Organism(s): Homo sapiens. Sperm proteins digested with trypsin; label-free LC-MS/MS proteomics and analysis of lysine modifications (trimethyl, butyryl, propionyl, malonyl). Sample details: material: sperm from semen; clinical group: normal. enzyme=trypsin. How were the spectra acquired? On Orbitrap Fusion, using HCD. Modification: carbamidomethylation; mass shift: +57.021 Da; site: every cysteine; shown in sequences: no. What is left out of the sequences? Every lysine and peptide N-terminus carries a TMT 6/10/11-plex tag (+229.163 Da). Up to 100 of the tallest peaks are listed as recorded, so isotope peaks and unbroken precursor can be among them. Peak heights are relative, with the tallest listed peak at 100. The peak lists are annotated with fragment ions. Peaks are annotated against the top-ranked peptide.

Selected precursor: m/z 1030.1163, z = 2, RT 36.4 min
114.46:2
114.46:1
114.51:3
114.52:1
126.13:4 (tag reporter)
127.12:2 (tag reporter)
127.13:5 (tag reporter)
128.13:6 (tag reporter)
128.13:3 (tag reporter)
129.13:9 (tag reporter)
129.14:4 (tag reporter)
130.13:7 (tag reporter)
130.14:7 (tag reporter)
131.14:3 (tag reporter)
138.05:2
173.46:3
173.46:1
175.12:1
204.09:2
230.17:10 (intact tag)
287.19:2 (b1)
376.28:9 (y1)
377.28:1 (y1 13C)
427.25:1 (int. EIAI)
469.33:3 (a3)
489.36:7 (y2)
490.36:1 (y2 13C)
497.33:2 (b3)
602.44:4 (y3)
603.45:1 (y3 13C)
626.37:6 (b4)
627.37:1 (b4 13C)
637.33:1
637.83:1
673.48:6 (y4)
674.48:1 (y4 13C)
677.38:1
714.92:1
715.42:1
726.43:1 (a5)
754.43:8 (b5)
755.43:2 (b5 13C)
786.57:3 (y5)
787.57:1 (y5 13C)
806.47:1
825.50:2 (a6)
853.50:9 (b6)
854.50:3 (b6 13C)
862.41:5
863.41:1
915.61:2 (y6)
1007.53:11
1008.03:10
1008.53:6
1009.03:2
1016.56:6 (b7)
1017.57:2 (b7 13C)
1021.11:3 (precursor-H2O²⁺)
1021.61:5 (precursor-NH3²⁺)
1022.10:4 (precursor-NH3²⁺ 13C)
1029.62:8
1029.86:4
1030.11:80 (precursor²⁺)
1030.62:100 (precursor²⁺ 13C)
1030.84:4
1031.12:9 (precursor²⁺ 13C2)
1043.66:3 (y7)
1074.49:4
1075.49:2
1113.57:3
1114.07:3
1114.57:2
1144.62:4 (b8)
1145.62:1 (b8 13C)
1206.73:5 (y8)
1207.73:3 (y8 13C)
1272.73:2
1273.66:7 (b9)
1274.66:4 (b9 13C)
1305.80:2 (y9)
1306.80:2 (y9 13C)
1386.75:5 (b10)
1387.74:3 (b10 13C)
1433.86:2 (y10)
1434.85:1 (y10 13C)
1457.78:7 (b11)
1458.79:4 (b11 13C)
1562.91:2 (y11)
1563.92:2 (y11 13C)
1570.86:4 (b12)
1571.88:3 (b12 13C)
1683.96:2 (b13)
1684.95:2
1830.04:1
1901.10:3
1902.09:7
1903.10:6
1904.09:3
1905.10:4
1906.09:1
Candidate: GPIEQVYQEIAILK - almost certain, 99%
Modifications: only the fixed ones
Elemental formula: C90[13C]8H161N19[15N]2O26
Monoisotopic mass: 2058.2131 Da
Error: +2.4 ppm
Matched intensity: 78%
Protein: Calcium/calmodulin-dependent protein kinase kinase 2 (CAMKK2, Q96RR4)
Taxon: Homo sapiens
Neutral mass: 2058.218 Da